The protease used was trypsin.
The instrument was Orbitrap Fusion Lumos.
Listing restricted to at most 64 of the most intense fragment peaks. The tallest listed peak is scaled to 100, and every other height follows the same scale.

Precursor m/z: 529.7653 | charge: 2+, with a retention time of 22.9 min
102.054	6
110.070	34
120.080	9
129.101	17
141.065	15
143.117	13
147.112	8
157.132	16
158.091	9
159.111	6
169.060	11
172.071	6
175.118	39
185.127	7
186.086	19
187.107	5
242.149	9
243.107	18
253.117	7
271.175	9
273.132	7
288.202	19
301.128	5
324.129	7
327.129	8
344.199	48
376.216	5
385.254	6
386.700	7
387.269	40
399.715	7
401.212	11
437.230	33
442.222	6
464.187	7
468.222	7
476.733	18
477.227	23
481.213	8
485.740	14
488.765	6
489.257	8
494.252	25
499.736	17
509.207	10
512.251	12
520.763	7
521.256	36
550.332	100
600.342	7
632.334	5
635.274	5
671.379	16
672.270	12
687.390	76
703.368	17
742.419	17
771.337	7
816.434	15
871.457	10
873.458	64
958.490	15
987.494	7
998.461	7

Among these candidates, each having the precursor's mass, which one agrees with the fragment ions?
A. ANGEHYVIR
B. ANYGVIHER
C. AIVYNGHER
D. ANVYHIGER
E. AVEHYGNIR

(A)
Series b and y, matched ions: 16 for A, 6 for B, 4 for C, 6 for D and 5 for E.

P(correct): 90%
Fragment ions: 102.05 imm(E), 110.07 imm(H), 158.09 a2, 169.06 b2-17, 172.07 int. NG, 175.12 y1, 186.09 b2, 243.11 b3, 271.18 y2-17, 273.13 int. HY-28, 288.20 y2, 301.13 int. HY, 324.13 int. GEH, 344.20 y5^2, 387.27 y3, 399.72 y6-18^2, 437.23 y7^2, 481.21 a5, 485.74 y8-17^2, 494.25 y8^2, 509.21 b5, 520.76 prec-18^2, 521.26 prec-17^2, 550.33 y4, 672.27 b6, 687.39 y5, 771.34 b7, 816.43 y6, 873.46 y7, 987.49 y8